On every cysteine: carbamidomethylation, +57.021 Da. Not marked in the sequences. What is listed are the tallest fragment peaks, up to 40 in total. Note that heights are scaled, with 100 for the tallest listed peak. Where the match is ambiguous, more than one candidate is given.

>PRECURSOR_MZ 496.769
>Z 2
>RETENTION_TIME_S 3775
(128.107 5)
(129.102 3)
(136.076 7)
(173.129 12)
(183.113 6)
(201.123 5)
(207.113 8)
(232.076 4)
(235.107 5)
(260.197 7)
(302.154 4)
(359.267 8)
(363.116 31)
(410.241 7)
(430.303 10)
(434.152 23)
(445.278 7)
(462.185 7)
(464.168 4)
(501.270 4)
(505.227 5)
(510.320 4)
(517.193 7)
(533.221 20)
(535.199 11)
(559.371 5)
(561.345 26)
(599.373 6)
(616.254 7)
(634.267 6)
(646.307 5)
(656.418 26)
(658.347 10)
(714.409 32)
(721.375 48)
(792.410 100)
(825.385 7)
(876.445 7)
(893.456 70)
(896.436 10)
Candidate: VTACMAVLK (secure)
Mods: only the fixed ones
Chemical formula: C42H77N11O12S2
Calculated monoisotopic mass: 991.5195 Da
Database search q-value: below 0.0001
Taxon: Toxoplasma gondii
Observed mass: 991.523 Da
Order not shown by the fragments: L8-K9
Explained peaks:
129.102: y1-H2O
173.129: a2
183.113: b2-H2O
201.123: b2
232.076: int. AC
260.197: y2
302.154: int. MAV
359.267: y3
363.116: int. ACM
430.303: y4
434.152: int. ACMA
462.185: int. CMAV
561.345: y5
616.254: b6-H2O
634.267: b6
721.375: y6
792.410: y7
876.445: y8-NH3
893.456: y8

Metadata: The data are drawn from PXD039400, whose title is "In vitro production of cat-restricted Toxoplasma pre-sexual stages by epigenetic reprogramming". Species listed for the study: Homo sapiens and Toxoplasma gondii RH. Sample conditions: strain: RH AP2XII-1 mAID / AP2XI-2 mAID; material: infected human foreskin fibroblast cells; genotype: AP2XII-1 and AP2XI-2 conditional double knockdown (auxin-inducible degron); treatment: indole-3-acetic acid (AP2 depletion); time: 48 h; medium: DMEM with 10% fetal bovine serum. The peptides come from proteins digested with trypsin. Acquired on Q Exactive HF.